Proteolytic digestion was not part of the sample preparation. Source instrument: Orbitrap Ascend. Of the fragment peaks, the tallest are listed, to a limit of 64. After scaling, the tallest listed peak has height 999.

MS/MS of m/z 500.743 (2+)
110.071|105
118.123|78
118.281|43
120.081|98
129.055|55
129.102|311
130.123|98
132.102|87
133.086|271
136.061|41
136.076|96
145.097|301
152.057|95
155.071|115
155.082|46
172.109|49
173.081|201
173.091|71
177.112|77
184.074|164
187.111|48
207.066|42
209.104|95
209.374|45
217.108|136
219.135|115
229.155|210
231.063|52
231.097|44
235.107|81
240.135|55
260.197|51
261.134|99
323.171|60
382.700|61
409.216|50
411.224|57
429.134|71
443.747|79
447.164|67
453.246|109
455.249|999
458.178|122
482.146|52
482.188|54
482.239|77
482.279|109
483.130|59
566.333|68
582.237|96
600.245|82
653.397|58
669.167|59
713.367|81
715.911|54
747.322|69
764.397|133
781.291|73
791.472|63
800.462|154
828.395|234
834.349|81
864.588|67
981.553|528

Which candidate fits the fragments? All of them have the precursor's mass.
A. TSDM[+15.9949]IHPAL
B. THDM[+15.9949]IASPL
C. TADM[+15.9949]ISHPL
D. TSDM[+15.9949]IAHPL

C (TADM[+15.9949]ISHPL). b and y ions matched: 1 for A, 2 for B, 7 for C and 2 for D.

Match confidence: 99%
Assigned peaks:
132.102 → y1
229.155 → y2
453.246 → y4
566.333 → y5
713.367 → y6
828.395 → y7
173.091 → b2
764.397 → y7-CH4SO
155.082 → b2-H2O
145.097 → a2
110.071 → imm. H